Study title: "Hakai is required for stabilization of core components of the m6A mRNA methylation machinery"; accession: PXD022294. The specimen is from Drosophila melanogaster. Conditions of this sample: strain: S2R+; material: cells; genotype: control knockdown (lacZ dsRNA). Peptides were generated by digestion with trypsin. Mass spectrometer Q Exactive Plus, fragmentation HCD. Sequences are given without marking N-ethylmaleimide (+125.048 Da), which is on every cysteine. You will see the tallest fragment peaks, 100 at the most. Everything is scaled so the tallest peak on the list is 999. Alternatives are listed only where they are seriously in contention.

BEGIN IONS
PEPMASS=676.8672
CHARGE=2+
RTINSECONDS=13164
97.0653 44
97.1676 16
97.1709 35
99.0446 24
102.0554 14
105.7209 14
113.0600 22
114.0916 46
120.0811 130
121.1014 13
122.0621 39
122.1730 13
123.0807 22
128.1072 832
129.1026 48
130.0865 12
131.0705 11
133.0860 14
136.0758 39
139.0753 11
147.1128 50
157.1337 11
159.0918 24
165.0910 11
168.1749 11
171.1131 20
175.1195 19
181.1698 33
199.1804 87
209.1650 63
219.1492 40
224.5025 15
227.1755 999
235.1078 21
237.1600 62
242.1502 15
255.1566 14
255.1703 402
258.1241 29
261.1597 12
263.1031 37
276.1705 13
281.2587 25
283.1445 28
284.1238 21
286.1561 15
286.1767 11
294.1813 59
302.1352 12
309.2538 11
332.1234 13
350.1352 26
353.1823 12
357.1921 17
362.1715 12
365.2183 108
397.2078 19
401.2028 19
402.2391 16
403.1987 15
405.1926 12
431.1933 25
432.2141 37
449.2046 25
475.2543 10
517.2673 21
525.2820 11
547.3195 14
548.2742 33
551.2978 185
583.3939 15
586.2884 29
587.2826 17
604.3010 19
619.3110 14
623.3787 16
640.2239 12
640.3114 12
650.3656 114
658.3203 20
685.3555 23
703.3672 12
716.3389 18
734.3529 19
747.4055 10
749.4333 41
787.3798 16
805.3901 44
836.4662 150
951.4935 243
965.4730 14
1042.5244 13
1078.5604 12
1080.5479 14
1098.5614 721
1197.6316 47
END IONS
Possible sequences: {"[Acetyl]-LVFDSVVWAFK": "65%", "anything else": "35%"}
Measured neutral mass: 1351.720 Da
Peak labels:
  147.1128 y1
  294.1813 y2
  365.2183 y3
  551.2978 y4
  650.3656 y5
  749.4333 y6
  836.4662 y7
  951.4935 y8
  1098.5614 y9
  1197.6316 y10
  255.1703 b2
  402.2391 b3
  517.2673 b4
  604.3010 b5
  703.3672 b6
  129.1026 y1-H2O
  130.0865 y1-NH3
  276.1705 y2-H2O
  1080.5479 y9-H2O
  237.1600 b2-H2O
  586.2884 b5-H2O
  685.3555 b6-H2O
  128.1072 a1
  227.1755 a2
  235.1078 int(FD-CO)
  258.1241 int(WA)
  263.1031 int(FD)
  284.1238 int(DSV-H2O)
  286.1561 int(VW)
  286.1767 int(SVV)
  302.1352 int(DSV)
  332.1234 int(FDS-H2O)
  350.1352 int(FDS)
  357.1921 int(VWA)
  362.1715 int(VFD)
  401.2028 int(DSVV)
  405.1926 int(WAF)
  449.2046 int(VFDS)
  120.0811 imm. F
  159.0918 imm. W